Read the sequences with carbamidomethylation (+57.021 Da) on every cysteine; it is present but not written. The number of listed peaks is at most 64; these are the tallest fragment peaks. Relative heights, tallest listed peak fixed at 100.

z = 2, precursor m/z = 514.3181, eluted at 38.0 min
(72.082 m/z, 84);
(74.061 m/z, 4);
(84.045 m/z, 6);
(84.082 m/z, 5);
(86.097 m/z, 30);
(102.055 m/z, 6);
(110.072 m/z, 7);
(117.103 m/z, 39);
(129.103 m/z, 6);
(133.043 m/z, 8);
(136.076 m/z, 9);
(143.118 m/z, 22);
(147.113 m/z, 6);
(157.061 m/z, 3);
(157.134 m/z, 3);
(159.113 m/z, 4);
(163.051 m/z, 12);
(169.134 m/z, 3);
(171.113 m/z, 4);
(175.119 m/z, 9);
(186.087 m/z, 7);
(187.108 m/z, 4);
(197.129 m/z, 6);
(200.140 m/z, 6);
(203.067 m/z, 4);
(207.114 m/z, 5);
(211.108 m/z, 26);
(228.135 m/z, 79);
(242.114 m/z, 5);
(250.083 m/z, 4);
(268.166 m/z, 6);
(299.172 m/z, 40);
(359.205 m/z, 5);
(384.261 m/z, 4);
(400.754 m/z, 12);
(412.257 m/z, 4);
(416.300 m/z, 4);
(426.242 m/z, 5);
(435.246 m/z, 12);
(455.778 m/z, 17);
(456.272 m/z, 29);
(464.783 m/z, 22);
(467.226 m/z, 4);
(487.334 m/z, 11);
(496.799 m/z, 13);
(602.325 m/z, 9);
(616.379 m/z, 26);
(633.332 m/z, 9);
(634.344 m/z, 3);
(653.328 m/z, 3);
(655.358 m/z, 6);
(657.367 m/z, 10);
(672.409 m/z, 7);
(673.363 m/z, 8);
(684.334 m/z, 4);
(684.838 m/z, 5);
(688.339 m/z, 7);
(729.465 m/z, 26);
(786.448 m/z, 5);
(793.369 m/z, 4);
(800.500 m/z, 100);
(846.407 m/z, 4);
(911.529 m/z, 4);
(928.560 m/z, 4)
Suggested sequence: VQAIEALRK - very strong
Explained intensity: 66%; Bond coverage: 7 of 8; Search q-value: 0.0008; Precursor neutral mass: 1026.622 Da; Residues the ladder does not order: L7-R8
What each peak is: 72.082: immonium V; 84.045: immonium E-H2O; 84.082: immonium K-NH3; 86.097: immonium L/I; 102.055: immonium E; 129.103: y1-H2O+; 147.113: y1+; 200.140: a2+; 211.108: b2-NH3+; 228.135: b2+; 299.172: b3+; 384.261: a4+; 400.754: y7++; 412.257: b4+; 416.300: y3+; 455.778: y8-H2O++; 456.272: y8-NH3++; 464.783: y8++; 487.334: y4+; 616.379: y5+; 729.465: y6+; 800.500: y7+; 911.529: y8-NH3+; 928.560: y8+

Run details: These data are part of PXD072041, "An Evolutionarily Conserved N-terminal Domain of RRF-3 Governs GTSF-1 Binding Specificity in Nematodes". Organisms in this study: Caenorhabditis briggsae and Pristionchus pacificus. Protease used: trypsin. Instrument: Q Exactive Plus; fragmentation: HCD.